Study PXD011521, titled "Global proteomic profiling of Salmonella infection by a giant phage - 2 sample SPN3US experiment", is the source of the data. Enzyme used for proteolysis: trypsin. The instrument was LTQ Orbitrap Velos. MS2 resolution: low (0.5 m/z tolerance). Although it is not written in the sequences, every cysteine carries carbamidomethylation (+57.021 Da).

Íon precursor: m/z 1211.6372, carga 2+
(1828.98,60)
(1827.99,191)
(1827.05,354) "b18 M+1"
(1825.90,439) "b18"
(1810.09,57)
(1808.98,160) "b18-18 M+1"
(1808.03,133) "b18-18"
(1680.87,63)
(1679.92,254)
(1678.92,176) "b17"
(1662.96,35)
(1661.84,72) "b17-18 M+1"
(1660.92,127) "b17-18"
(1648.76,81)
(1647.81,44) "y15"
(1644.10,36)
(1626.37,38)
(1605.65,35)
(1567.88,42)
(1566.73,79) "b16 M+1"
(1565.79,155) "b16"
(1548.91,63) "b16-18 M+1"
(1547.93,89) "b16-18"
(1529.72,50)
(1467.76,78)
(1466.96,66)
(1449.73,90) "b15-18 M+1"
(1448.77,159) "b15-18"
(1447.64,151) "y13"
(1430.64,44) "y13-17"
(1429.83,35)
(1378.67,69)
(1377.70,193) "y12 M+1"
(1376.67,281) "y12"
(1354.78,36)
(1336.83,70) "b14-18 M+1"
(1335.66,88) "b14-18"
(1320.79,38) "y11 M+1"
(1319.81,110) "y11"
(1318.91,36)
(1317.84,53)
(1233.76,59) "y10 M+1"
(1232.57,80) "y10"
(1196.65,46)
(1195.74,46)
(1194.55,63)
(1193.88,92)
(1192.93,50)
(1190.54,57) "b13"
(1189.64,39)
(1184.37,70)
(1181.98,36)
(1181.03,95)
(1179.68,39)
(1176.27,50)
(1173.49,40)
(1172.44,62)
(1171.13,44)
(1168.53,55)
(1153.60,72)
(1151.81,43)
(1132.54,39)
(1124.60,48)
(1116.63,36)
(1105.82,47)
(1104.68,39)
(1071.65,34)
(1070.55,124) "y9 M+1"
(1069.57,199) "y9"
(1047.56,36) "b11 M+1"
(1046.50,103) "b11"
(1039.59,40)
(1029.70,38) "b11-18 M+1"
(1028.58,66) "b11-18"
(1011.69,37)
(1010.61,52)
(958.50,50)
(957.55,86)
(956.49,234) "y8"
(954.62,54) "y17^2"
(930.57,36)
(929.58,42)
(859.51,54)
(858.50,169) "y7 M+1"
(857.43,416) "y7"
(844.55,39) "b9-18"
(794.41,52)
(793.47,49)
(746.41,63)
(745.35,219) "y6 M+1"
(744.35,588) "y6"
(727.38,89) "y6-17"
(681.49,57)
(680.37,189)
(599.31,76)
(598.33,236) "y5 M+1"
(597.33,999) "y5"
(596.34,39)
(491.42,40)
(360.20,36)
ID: GAALTTFISLAGSYLVLM(+15.99)PNNPR
Confidence: very strong, 99%
Monoisotopic mass: 2421.2726 Da; Explained intensity: 66%; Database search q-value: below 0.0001; Order not fixed by the main ion series: G1-T6, F7-I8, S9-L10, P19-R23